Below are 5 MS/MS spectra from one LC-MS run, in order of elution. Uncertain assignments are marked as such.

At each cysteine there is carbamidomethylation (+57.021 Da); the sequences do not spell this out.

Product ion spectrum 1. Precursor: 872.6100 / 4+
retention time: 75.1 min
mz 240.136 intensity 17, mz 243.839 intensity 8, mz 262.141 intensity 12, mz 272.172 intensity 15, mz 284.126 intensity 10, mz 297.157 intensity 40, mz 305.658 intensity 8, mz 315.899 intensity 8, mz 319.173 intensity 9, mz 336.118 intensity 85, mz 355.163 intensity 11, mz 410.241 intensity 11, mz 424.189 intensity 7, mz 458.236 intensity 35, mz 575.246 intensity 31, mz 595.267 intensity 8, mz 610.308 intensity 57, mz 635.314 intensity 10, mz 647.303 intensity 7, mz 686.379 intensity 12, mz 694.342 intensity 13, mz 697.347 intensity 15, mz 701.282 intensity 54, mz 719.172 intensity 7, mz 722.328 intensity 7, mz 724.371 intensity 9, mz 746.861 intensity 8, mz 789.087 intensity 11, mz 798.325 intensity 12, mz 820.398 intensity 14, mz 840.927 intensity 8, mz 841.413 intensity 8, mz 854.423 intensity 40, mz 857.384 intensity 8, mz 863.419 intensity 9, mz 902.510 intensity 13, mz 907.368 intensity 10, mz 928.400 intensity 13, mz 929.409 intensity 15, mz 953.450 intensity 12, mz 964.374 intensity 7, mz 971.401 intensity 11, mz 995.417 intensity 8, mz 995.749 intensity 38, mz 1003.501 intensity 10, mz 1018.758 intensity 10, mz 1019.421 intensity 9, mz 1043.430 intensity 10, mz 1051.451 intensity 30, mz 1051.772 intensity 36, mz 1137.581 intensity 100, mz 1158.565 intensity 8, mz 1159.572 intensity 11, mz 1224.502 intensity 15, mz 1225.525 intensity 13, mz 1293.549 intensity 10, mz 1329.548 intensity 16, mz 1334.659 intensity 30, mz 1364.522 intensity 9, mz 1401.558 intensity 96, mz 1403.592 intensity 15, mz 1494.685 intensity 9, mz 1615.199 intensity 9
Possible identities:
  YGDPAAGQAAHTCFLDTDGHPTCDACSPGHSGR via the M+1 peak (fair)
  YGDPAAGQ(deam)AAHTCFLDTDGHPTCDACSPGHSGR (speculative)
Either deamidation, or the instrument picked a heavier isotope.
Marked peaks (first sequence): 240.14 = internal PAA; 284.13 = internal DPA; 297.16 = internal PAAG; 305.66 = y6 2+; 319.17 = y3; 336.12 = b3; 355.16 = internal DPAA; 575.25 = b6; 610.31 = y6; 697.35 = y7; 701.28 = y13 2+; 798.33 = y15 2+; 857.38 = y8; 928.40 = y9; 929.41 = y9 isotope; 971.40 = y27 3+; 1018.76 = y29 3+; 1043.43 = y10; 1224.50 = y22 2+; 1401.56 = y13

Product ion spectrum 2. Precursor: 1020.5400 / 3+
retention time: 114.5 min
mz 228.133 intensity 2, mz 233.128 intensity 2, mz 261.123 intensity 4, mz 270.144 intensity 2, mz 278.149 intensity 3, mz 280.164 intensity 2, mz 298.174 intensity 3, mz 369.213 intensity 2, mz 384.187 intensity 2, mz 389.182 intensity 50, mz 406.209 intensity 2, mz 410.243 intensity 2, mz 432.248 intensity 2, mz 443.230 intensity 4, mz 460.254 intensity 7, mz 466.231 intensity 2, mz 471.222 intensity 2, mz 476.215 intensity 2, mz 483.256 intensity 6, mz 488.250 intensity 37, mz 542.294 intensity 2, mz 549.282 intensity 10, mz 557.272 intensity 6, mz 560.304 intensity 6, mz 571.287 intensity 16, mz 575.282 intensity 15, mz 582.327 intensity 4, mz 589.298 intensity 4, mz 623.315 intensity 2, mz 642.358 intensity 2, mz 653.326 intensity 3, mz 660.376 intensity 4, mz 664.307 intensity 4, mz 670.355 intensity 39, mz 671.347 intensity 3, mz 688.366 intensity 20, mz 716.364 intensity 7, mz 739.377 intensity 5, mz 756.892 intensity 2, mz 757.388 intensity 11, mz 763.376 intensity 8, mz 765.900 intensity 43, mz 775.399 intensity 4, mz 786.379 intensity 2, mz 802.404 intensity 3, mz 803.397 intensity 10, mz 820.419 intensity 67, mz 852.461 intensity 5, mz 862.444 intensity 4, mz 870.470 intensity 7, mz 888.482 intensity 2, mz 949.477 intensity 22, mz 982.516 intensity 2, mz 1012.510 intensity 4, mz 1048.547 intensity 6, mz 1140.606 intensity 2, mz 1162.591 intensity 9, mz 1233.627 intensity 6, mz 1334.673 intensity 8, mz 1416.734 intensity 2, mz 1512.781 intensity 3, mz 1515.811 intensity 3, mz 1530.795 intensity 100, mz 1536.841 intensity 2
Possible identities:
  IPELN(deam)GKLTGMAFRVPTANVSVVDLTCR (fair)
  IPELNGKLTGMAFRVPTANVSVVDLTCR via the M+1 peak (speculative)
Either deamidation, or the instrument picked a heavier isotope.
Marked peaks (first sequence): 270.14 = internal PTA; 280.16 = internal VPT-H2O; 298.17 = internal VPT; 369.21 = internal VPTA; 384.19 = internal PTAN; 483.26 = internal PTANV; 549.28 = y4; 664.31 = y5; 716.36 = y13 2+; 756.89 = b14-NH3 2+; 757.39 = y14-NH3 2+; 763.38 = y6; 765.90 = y14 2+; 862.44 = y7; 949.48 = y8; 1048.55 = y9; 1140.61 = b22-NH3 2+; 1162.59 = y10; 1233.63 = y11; 1334.67 = y12; 1416.73 = y26-NH3 2+; 1512.78 = b14-NH3; 1530.80 = y14

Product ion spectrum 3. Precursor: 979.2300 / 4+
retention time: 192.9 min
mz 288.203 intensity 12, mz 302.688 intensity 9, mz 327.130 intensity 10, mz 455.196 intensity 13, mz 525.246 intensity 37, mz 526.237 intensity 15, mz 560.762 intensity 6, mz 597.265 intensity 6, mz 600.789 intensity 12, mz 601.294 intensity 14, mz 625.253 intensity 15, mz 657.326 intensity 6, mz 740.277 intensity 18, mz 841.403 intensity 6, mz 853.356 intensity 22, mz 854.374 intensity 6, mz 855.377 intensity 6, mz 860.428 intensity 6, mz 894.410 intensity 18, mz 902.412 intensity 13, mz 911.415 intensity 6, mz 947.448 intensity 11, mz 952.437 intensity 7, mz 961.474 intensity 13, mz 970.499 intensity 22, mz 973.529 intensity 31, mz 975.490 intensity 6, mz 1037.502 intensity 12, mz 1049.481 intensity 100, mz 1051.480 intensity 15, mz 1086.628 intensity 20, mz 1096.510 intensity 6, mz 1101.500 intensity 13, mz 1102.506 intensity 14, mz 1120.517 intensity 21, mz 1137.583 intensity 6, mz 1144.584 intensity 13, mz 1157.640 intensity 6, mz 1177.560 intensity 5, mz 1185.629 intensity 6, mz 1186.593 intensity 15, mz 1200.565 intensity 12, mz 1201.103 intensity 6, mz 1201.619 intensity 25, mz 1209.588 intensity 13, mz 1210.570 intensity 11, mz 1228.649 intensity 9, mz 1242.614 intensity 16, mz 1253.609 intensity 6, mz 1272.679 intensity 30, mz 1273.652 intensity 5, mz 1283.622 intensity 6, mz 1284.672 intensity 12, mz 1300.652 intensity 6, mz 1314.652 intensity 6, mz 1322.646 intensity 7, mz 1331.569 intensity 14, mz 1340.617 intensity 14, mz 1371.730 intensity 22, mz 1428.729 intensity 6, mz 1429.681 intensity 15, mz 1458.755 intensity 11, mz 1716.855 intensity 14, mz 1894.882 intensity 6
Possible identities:
  NDPPMEAAGFTAQVIILNHPGQISAGYAPVLDCHTAH via the M+1 peak (fair)
  NDPPMEAAGFTAQ(deam)VIILNHPGQISAGYAPVLDCHTAH (speculative)
Marked peaks (first sequence): 327.13 = b3; 455.20 = internal PPME; 525.25 = y9 2+; 560.76 = y10 2+; 597.27 = internal PPMEAA; 625.25 = y5; 740.28 = y6; 853.36 = y7; 947.45 = y18 2+; 952.44 = y8; 1049.48 = y9; 1102.51 = y10-H2O; 1120.52 = y10; 1177.56 = y22-NH3 2+; 1242.61 = y23 2+; 1340.62 = y12

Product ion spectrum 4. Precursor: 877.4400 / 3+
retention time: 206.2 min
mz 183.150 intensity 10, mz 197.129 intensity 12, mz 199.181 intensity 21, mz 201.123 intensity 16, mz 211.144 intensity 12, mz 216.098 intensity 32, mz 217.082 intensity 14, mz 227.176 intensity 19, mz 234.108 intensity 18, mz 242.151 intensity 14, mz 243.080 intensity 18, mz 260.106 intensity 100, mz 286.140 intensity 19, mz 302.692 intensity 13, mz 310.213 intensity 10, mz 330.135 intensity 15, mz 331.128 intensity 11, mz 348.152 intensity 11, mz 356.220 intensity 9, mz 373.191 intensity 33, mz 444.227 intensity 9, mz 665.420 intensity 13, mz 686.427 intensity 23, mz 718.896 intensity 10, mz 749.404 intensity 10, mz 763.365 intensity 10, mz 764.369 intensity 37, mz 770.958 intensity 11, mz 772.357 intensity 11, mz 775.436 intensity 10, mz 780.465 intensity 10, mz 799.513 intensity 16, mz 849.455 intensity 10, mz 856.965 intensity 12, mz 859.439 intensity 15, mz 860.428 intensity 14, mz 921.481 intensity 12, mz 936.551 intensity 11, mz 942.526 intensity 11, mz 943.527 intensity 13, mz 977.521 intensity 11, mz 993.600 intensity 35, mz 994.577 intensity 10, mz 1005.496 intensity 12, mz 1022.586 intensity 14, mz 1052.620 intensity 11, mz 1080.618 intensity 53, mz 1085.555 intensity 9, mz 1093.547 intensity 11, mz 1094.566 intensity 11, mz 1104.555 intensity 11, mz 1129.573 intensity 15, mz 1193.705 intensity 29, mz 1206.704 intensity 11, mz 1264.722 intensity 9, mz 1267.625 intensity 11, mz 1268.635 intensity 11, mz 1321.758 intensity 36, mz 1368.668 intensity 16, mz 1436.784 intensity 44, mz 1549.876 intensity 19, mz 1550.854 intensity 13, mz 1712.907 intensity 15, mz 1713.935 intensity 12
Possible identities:
  MQLAN(deam)TEEYIDGALSGHLGEVLIR (fair)
  MQLANTEEYIDGALSGHLGEVLIR via the M+1 peak (speculative)
Marked peaks (first sequence): 199.18 = internal LI-CO; 201.12 = internal LS; 217.08 = internal N(deam)T; 227.18 = internal LI; 242.15 = internal QL; 243.08 = b2-NH3; 260.11 = b2; 286.14 = internal IDG; 373.19 = b3; 444.23 = b4; 686.43 = y6; 718.90 = y14 2+; 775.44 = y15 2+; 799.51 = y7; 856.97 = y16 2+; 921.48 = y17 2+; 936.55 = y8; 993.60 = y9; 1080.62 = y10; 1085.56 = y20-NH3 2+; 1129.57 = y21 2+; 1193.71 = y11; 1264.72 = y12; 1321.76 = y13; 1436.78 = y14; 1549.88 = y15; 1712.91 = y16

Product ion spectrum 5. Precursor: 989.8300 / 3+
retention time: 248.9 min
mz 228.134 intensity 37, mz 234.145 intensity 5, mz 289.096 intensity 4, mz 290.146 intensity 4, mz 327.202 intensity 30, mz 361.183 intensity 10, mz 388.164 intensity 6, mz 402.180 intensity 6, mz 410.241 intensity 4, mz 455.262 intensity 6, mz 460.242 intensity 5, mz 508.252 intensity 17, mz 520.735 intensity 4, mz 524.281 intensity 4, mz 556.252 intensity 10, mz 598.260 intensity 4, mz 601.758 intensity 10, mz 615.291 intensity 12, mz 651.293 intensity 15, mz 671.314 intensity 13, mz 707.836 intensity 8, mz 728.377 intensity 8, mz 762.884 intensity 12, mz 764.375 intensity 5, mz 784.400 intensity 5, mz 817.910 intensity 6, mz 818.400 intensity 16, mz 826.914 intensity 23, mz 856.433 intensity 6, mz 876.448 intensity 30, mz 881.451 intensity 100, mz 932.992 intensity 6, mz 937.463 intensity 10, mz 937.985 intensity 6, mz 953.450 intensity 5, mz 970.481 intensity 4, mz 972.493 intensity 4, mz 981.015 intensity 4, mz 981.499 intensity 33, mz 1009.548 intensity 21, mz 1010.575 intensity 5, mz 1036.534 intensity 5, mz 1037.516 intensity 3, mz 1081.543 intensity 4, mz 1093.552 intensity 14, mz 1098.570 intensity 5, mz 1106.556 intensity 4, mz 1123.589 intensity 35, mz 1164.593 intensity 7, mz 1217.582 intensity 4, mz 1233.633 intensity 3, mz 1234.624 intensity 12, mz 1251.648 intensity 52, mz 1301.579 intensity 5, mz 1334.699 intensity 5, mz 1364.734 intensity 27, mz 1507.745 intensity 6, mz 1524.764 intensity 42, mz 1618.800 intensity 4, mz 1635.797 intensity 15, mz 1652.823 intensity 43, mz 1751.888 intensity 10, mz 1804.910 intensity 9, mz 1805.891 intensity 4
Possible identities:
  KGDLEN(deam)AFLNLVQCIQNKPLYFADR (tentative)
  KGDLENAFLN(deam)LVQCIQNKPLYFADR (speculative)
  KGDLENAFLNLVQCIQNKPLYFADR via the M+1 peak (speculative)
Marked peaks (first sequence): 228.13 = internal LN; 289.10 = internal QC; 290.15 = y2; 327.20 = internal NLV; 361.18 = y3; 388.16 = internal VQC; 402.18 = internal QCI; 455.26 = internal NLVQ; 508.25 = y4; 671.31 = y5; 762.88 = y12 2+; 784.40 = y6; 817.91 = y13-H2O 2+; 818.40 = y13-NH3 2+; 826.91 = y13 2+; 876.45 = y14 2+; 881.45 = y7; 932.99 = y15 2+; 981.02 = y16-H2O 2+; 981.50 = y16-NH3 2+; 1009.55 = y8; 1106.56 = y9-NH3; 1123.59 = y9; 1233.63 = y10-H2O; 1234.62 = y10-NH3; 1251.65 = y10; 1364.73 = y11; 1507.75 = y12-NH3; 1524.76 = y12; 1635.80 = y13-NH3; 1652.82 = y13; 1751.89 = y14

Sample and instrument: The sample analysed here came from Homo sapiens. The sample: strain: OVISE; material: cultured cells; genotype: ARID1A mutant with tet-inducible wild-type ARID1A; treatment: doxycycline (ARID1A induction); dose: 1 µg/ml; time: 96 h; medium: RPMI 1640 with 10% fetal calf serum. Fragmented by HCD.